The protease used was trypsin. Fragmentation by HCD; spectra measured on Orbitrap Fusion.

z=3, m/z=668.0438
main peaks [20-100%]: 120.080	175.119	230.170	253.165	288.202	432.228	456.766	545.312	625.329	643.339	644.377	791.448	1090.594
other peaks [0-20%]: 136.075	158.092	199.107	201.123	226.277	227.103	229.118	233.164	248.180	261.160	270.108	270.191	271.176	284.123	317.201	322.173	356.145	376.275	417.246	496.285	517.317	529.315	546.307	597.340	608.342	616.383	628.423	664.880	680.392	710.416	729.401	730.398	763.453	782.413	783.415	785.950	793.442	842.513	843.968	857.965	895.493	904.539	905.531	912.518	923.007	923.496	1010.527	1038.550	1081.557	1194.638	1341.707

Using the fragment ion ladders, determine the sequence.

A precursor at m/z 668.0438 with charge 3+ means a neutral mass of 2001.110 Da.

With water plus a proton (19.018) as the starting point, the y ladder from the C-terminus reads:
y1 175.119: +156.101 = R
y2 288.202: +113.083 = L/I
y3 417.246: +129.044 = E
y5 643.339: +226.093 = possibly E + P (order not shown)
y7 912.518: +269.179 = possibly L/I + R (order not shown)
MH+ minus the last y ion: 1089.60 = an unassigned stretch

From the N-terminus, the b series, with one proton (1.007) as its origin:
b1 317.201: +316.194 = S with the terminal +229.16
b2 432.228: +115.027 = D
b3 545.312: +113.084 = L/I
b4 644.377: +99.065 = V
b5 791.448: +147.071 = F
b6 904.539: +113.091 = L/I
b8 1090.594: +186.055 = possibly A + D, or E + G (order not shown)

Sequence with mass gaps: (+229.16)-SDLVFL{186.055}{269.179}{226.093}ELR. Leu and Ile weigh the same, so both are written L.

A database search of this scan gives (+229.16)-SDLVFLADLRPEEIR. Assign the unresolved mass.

186.055 Da is AD, whose residues add up to 186.064.
269.179 Da is LR, whose residues add up to 269.185.
226.093 Da is PE, whose residues add up to 226.095.
Peptide mass: 2001.110 Da (calculated).

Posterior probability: 99%
Peak labels: 120.080 [immonium F], 158.092 [y1-NH3+], 175.119 [y1+], 199.107 [int. PE-CO], 201.123 [int. DL-CO], 227.103 [int. PE], 229.118 [int. DL], 230.170 [whole tag], 233.164 [int. FL-CO], 261.160 [int. FL], 270.191 [y2-H2O+], 271.176 [y2-NH3+], 288.202 [y2+], 317.201 [b1+], 322.173 [y5++], 356.145 [int. PEE], 417.246 [y3+], 432.228 [b2+], 456.766 [y7++], 496.285 [int. LRPE], 517.317 [a3+], 545.312 [b3+], 597.340 [y10-H2O++], 616.383 [a4+], 625.329 [y5-H2O+], 643.339 [y5+], 644.377 [b4+], 680.392 [b10++], 729.401 [y12++], 763.453 [a5+], 782.413 [y6-NH3+], 785.950 [y13++], 791.448 [b5+], 793.442 [b12++], 857.965 [b13++], 895.493 [y7-NH3+], 904.539 [b6+], 912.518 [y7+], 1010.527 [y8-NH3+], 1081.557 [y9-NH3+], 1090.594 [b8+], 1194.638 [y10-NH3+], 1341.707 [y11-NH3+]